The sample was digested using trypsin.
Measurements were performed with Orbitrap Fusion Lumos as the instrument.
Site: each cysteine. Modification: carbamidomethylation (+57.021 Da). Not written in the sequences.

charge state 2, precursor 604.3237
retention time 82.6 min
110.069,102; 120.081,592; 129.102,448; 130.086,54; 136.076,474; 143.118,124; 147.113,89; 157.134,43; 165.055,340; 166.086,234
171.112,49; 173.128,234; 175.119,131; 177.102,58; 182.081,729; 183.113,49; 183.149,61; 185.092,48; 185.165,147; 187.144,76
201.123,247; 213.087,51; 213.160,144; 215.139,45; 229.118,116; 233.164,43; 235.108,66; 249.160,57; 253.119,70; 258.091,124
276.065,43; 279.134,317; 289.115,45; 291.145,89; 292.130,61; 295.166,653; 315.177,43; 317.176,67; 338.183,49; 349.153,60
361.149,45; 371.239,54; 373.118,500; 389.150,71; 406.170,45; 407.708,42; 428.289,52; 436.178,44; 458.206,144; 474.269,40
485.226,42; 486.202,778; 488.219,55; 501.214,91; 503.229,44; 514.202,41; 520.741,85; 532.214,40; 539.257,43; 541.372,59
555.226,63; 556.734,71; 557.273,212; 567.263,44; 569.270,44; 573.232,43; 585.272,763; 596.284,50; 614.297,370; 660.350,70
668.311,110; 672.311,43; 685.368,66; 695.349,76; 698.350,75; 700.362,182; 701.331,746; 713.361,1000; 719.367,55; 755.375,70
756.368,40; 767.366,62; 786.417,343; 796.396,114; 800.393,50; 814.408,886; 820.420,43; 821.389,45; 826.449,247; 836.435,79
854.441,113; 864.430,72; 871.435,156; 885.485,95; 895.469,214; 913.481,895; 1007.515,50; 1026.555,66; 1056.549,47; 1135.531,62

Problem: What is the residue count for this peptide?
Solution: Residue count: 10.

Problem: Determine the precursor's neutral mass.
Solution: It comes to 1206.633 Da, via (m/z − 1.00728) × 2.

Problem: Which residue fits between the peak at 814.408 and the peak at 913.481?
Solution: Measured gap 99.073 versus residue mass 99.068: a match to valine (V).

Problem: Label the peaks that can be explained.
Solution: y1 +Y at 182.08, y2 +L at 295.17, y8 at 1007.52, b2 +SI at 201.12, b6 at 701.33, b7 +L at 814.41, b7²⁺ at 407.71, b8 +V at 913.48, b9 +L at 1026.56, b2-H2O at 183.11, b5-NH3 at 569.27, b7-H2O at 796.40, b8-H2O at 895.47, a2 at 173.13, a7 at 786.42, a8 at 885.49, int(PCD) at 373.12, int(CDL) at 389.15, int(PCDL) at 486.20, int(CDLV) at 488.22, int(KPCD) at 501.21, int(PCDLV) at 585.27, int(PCDLVL) at 698.35, immonium Y at 136.08

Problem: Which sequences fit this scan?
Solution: SIKPCDLVLY
Chance of being right: 98%

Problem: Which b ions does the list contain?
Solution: b2, b6, b7, b8 and b9.